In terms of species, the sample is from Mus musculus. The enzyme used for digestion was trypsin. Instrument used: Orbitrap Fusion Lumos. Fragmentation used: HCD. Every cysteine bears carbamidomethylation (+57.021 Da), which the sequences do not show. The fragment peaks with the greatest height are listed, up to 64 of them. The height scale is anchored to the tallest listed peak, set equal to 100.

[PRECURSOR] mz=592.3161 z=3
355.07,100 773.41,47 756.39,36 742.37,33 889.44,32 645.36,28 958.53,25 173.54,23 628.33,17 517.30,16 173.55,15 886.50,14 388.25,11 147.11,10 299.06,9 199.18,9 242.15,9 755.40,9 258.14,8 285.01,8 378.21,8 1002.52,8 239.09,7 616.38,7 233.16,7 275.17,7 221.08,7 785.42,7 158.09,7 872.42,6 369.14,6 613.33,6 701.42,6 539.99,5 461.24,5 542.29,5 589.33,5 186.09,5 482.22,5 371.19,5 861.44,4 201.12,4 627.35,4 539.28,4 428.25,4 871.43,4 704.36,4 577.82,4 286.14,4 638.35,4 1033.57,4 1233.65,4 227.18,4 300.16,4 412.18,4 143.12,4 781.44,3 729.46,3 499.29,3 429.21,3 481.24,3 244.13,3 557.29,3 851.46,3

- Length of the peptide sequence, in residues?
  15 amino acid residues.

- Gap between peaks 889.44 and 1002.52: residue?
  Gap 113.08: leucine or isoleucine (L/I), residue mass 113.08.

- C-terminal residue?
  It is lysine (K).

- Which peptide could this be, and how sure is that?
  NADKIAEFLQQELQK (confidence 99%)

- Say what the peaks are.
  147.11 is y1 +K, 275.17 is y2 +Q, 388.25 is y3 +L, 517.30 is y4 +E, 645.36 is y5 +Q, 773.41 is y6 +Q, 886.50 is y7 +L, 1033.57 is y8 +F, 1233.65 is y10 +AE, 186.09 is b2 +NA, 429.21 is b4 +DK, 542.29 is b5 +I, 613.33 is b6 +A, 742.37 is b7 +E, 889.44 is b8 +F, 1002.52 is b9 +L, 258.14 is y2-NH3, 499.29 is y4-H2O, 627.35 is y5-H2O, 628.33 is y5-NH3, 755.40 is y6-H2O, 756.39 is y6-NH3, 378.21 is y6-H2O 2+, 412.18 is b4-NH3, 871.43 is b8-H2O, 158.09 is a2, 861.44 is a8, 242.15 is internal-LQ, 244.13 is internal-DK, 371.19 is internal-QEL, 428.25 is internal-ADKI, 461.24 is internal-IAEF

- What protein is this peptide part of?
  Schlafen family member 9 (Slfn9, B1ARD6), residues 735 to 749 (not unique: other genes encoding it, 4).

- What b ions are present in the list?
  b2, b4, b5, b6, b7, b8 and b9.